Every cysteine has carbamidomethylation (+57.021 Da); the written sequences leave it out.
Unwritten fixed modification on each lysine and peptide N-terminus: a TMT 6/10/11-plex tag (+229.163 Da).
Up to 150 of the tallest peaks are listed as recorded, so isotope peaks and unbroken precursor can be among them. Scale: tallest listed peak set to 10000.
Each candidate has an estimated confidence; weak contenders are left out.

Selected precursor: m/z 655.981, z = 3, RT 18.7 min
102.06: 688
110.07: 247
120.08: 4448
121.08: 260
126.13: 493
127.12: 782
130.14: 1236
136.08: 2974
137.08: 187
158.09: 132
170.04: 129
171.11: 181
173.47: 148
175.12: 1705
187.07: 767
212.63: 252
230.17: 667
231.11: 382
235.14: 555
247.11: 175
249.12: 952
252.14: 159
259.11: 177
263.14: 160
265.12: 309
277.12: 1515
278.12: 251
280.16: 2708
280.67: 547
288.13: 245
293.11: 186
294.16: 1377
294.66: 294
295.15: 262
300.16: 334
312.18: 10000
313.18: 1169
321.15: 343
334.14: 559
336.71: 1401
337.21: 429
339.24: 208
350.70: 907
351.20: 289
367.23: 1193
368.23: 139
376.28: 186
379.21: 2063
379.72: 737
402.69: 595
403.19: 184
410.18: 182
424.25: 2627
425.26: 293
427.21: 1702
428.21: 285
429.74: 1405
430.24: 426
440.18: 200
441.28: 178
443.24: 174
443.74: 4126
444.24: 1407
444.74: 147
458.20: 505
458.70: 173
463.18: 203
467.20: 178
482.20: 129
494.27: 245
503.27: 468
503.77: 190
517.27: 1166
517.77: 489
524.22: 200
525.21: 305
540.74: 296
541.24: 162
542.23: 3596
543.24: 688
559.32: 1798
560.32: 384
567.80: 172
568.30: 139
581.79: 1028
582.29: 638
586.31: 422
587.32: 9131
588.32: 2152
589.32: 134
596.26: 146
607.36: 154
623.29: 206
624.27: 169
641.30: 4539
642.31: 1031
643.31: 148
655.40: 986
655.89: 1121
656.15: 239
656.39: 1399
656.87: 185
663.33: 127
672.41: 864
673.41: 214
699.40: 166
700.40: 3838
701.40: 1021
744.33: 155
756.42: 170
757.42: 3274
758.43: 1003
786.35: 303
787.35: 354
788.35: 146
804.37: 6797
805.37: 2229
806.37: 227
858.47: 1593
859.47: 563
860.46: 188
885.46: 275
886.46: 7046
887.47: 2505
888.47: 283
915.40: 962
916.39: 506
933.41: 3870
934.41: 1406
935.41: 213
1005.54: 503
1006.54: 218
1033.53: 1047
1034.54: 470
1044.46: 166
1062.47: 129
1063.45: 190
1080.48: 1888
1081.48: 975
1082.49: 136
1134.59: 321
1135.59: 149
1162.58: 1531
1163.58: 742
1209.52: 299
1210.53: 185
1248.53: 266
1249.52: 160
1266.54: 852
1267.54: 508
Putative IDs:
1) HGYIGEFEYVDDHR [very high]
Chemical formula: C86[13C]4H125N22[15N]O27; Source protein: Uncharacterized protein (CHLRE_05g234637v5, A8JE07); Residues the ladder does not order: none
Fragment matches: y2+ at 312.18, b3+ at 587.32, b6+ at 886.46, y6+ at 804.37, y5+ at 641.30, immonium F at 120.08, b6++ at 443.74, y7+ at 933.41, b4+ at 700.40, y4+ at 542.23, b5+ at 757.42, immonium Y at 136.08, b2+ at 424.25, b6+ iso1 at 887.47, y6+ iso1 at 805.37, b3+ iso1 at 588.32, b5++ at 379.21, y8+ at 1080.48, a3+ at 559.32, y1+ at 175.12, y3+ at 427.21, a6+ at 858.47, b8+ at 1162.58, internal-EF at 277.12, b6++ iso1 at 444.24, y7+ iso1 at 934.41, b3++ at 294.16, tag reporter at 130.14, b1+ at 367.23, y2+ iso1 at 313.18, b7++ at 517.27, b7+ at 1033.53, y5+ iso1 at 642.31, b8++ at 581.79, b4+ iso1 at 701.40, b5+ iso1 at 758.43, y8+ iso1 at 1081.48, y7-H2O+ at 915.40, internal-EF-CO at 249.12, b4++ at 350.70, a4+ at 672.41, y10+ at 1266.54, tag reporter at 127.12, internal-GE at 187.07, b8+ iso1 at 1163.58, b5++ iso1 at 379.72, y4+ iso1 at 543.24, immonium E at 102.06, tag ion at 230.17, b8++ iso1 at 582.29, y6++ at 402.69, a6+ iso1 at 859.47, internal-GEF at 334.14, internal-YV-CO at 235.14, y10+ iso1 at 1267.54, y7-H2O+ iso1 at 916.39, y7-H2O++ at 458.20, a7+ at 1005.54, tag reporter at 126.13, b7++ iso1 at 517.77, b7+ iso1 at 1034.54, a3+ iso1 at 560.32, y6-NH3+ at 787.35, y5++ at 321.15, internal-IGE at 300.16, a8+ at 1134.59, internal-EY-CO at 265.12, y4-NH3+ at 525.21, y6-H2O+ at 786.35, y9+ at 1209.52, y8++ at 540.74, b3++ iso1 at 294.66, b2+ iso1 at 425.26, b4++ iso1 at 351.20, y3+ iso1 at 428.21, b6+ iso2 at 888.47, y10-H2O+ at 1248.53, y2-NH3+ at 295.15, immonium F iso1 at 121.08, b2++ at 212.63, internal-EF iso1 at 278.12, immonium H at 110.07, y6+ iso2 at 806.37, a7+ iso1 at 1006.54, a4+ iso1 at 673.41, y7+ iso2 at 935.41, a1+ at 339.24, y5-H2O+ at 623.29, internal-GEFE at 463.18, internal-FEY at 440.18, y4-H2O+ at 524.22, y8-NH3+ at 1063.45, immonium Y iso1 at 137.08, internal-EY at 293.11, y9+ iso1 at 1210.53, y6++ iso1 at 403.19, y3-NH3+ at 410.18, internal-IG at 171.11, y7++ at 467.20, internal-EF-H2O at 259.11, y7-H2O++ iso1 at 458.70, y5-NH3+ at 624.27, y10-H2O+ iso1 at 1249.52, internal-YV at 263.14, a8+ iso1 at 1135.59, y5+ iso2 at 643.31, b6++ iso2 at 444.74, y6-NH3+ iso1 at 788.35, y9-H2O++ at 596.26, b1+ iso1 at 368.23, y8+ iso2 at 1082.49, b3+ iso2 at 589.32, y1-NH3+ at 158.09, y8-H2O+ at 1062.47, b9++ at 663.33

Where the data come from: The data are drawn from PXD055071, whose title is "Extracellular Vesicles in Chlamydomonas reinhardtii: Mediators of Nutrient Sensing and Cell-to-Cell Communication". Sample: Chlamydomonas reinhardtii. Sample details: material: extracellular vesicles from culture medium. The digesting enzyme was trypsin. For these measurements the instrument was Orbitrap Fusion and fragmentation was done by HCD.